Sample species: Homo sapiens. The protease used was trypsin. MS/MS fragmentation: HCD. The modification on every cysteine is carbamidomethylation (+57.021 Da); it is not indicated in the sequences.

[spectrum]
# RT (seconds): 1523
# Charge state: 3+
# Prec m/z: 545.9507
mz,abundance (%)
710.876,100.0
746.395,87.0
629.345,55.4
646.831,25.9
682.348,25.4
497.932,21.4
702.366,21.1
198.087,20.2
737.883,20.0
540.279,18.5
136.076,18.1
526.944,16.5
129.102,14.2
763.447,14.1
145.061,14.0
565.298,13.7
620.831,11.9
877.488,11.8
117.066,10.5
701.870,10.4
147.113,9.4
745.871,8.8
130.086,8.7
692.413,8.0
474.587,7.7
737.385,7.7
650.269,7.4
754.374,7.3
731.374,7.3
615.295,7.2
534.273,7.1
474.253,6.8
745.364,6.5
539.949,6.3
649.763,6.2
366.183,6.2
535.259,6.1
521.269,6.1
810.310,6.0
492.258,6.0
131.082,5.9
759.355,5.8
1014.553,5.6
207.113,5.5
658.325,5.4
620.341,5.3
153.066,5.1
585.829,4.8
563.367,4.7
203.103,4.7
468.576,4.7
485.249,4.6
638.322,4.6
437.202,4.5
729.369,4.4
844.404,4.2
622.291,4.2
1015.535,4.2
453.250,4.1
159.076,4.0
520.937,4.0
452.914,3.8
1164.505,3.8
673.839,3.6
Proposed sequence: GSAYSRHNAERLFK
How sure: secure
Mass error: +1.5 ppm
Cleavages seen: 12 of 13
Source protein: RecQ-like DNA helicase BLM (BLM, P54132)
Position in protein: 1134-1147
Measured neutral mass: 1634.830 Da
Matched peaks: 710.88 [y11++], 746.40 [y12++], 629.35 [y10++], 497.93 [y12+++], 702.37 [y11-NH3++], 198.09 [b3-H2O], 737.88 [y12-NH3++], 540.28 [p-NH3+++], 136.08 [Y immonium], 526.94 [y13+++], 129.10 [y1-H2O], 763.45 [y6], 145.06 [b2], 620.83 [y10-NH3++], 877.49 [y7], 117.07 [a2], 701.87 [y11-H2O++], 147.11 [y1], 745.87 [b13++ isotope], 130.09 [y1-NH3], 692.41 [y5], 474.59 [y11+++ isotope], 737.39 [y12-H2O++], 615.30 [b11++], 474.25 [y11+++], 745.36 [b13++], 539.95 [p-H2O+++], 131.08 [int. SA-CO], 759.36 [b7], 1014.55 [y8], 620.34 [y10-H2O++], 585.83 [y9++], 563.37 [y4], 437.20 [b8++], 622.29 [b6], 159.08 [int. SA]